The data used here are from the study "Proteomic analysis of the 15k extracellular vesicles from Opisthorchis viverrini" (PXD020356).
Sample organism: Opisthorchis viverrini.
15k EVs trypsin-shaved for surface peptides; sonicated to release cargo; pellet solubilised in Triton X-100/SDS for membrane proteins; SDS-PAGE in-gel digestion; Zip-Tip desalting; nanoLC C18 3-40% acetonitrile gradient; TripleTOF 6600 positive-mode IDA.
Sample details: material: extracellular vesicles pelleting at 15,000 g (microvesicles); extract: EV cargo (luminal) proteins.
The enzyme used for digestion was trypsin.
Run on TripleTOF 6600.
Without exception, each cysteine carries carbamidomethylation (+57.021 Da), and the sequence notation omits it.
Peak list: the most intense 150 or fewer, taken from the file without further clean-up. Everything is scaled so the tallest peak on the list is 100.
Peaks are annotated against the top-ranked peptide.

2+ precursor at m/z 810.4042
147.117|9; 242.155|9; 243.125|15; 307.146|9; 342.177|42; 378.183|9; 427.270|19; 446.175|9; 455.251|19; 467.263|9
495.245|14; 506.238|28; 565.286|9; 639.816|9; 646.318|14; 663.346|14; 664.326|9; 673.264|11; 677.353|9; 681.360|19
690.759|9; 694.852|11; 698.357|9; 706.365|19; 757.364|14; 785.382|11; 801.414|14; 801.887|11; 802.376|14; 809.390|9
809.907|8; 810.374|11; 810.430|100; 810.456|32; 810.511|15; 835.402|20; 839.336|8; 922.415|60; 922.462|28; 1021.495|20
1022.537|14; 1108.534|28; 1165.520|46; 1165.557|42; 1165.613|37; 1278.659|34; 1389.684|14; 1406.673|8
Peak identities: y2 +CK at 307.146, y3 +A at 378.183, y4 +Q at 506.238, y6 +SI at 706.365, y7 +E at 835.402, y8 +S at 922.415, y9 +V at 1021.495, y10 +S at 1108.534, y11 +G at 1165.557, y12 +I at 1278.659, y12^2+ at 639.816, y13 +Q at 1406.673, b3 +VNQ at 342.177, y13-17 at 1389.684, y13-18^2+ at 694.852, b7-17 at 681.360, parent-18^2+ at 801.414, parent-17^2+ at 801.887
Peptide matches:
- VNQIGSVSESIQACK, confident, 99%
Calculated mass: 1618.7985 Da
Matched intensity: 42%
Backbone bonds with an ion: 11 of 14
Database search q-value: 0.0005
Species: Opisthorchis viverrini
Observed mass: 1618.794 Da
Order not fixed by the main ion series: V1-N2, S10-I11, C14-K15